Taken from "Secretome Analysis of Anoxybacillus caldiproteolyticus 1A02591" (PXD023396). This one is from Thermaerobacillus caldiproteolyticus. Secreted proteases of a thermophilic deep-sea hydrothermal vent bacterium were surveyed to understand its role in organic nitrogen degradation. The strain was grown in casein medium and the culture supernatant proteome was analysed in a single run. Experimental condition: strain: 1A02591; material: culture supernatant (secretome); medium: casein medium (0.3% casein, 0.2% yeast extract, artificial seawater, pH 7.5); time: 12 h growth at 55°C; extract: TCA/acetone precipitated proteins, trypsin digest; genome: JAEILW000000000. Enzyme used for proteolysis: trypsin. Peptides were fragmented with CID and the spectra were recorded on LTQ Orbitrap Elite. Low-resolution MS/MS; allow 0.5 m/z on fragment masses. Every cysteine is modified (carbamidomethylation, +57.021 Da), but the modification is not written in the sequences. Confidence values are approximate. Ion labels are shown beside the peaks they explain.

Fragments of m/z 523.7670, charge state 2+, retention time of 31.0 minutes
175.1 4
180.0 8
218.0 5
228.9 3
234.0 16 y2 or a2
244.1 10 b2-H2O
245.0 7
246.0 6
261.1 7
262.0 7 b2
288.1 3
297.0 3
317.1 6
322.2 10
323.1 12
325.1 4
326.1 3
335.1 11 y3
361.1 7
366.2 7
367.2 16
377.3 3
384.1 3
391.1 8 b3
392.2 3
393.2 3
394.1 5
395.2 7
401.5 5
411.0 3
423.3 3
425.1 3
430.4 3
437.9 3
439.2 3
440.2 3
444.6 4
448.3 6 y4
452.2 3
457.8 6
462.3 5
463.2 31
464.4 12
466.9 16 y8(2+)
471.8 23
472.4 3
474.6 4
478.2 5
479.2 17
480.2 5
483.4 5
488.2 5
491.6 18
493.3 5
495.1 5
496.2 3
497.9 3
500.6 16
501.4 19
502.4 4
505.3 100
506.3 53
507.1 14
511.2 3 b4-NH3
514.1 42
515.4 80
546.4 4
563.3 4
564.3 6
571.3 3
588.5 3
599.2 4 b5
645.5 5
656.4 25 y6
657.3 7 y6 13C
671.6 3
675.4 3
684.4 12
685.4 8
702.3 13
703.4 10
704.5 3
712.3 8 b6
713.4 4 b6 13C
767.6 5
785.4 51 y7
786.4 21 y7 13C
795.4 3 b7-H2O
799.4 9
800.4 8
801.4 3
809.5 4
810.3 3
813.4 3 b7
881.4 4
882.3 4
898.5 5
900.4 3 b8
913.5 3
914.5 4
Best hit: NFEHAITSK
Probability correct: 0.99
Molecular formula: C46H71N13O15; Monoisotopic mass: 1045.5193 Da; Error: +0.2 ppm; Matched intensity: 21%; From protein: O-succinylhomoserine sulfhydrylase (HNR31_001906, A0A7V9Z6W7); Organism: Thermaerobacillus caldiproteolyticus; Residues whose order the peaks leave open: H4-A5